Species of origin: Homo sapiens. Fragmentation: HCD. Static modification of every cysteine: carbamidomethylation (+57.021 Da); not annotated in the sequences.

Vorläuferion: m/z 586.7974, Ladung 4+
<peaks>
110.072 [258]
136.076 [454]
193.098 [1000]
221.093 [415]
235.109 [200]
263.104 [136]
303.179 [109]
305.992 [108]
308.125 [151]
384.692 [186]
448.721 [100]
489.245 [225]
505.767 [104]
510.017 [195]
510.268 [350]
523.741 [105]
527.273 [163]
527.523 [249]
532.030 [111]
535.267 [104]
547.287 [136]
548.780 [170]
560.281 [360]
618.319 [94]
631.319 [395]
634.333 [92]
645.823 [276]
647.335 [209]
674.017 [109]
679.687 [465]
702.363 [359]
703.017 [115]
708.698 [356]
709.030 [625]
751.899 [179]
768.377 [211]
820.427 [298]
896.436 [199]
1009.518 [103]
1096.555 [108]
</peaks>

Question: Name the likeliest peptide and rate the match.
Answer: GYSPSNVHVIGHSLGAHAAGEAGR
Match confidence: 99%
Other contenders: n/a

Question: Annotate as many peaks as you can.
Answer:
Imm-H 110.072
Imm-Y 136.076
a2 193.098
b2 221.093
y3 303.179
b3 308.125
y8²⁺ 384.692
y10²⁺ 448.721
y5 489.245
y21⁴⁺ 510.017
y21⁴⁺ M+1 510.268
internal-PSNVH 535.267
y17³⁺ 547.287
y12²⁺ 548.780
y6 560.281
y19³⁺ 618.319
y7 631.319
internal-PSNVHV 634.333
y14²⁺ 645.823
y20³⁺ 647.335
y21³⁺ 679.687
y15²⁺ 702.363
y22³⁺ 708.698
y22³⁺ M+1 709.030
y16²⁺ 751.899
y8 768.377
y17²⁺ 820.427
y10 896.436
y11 1009.518
y12 1096.555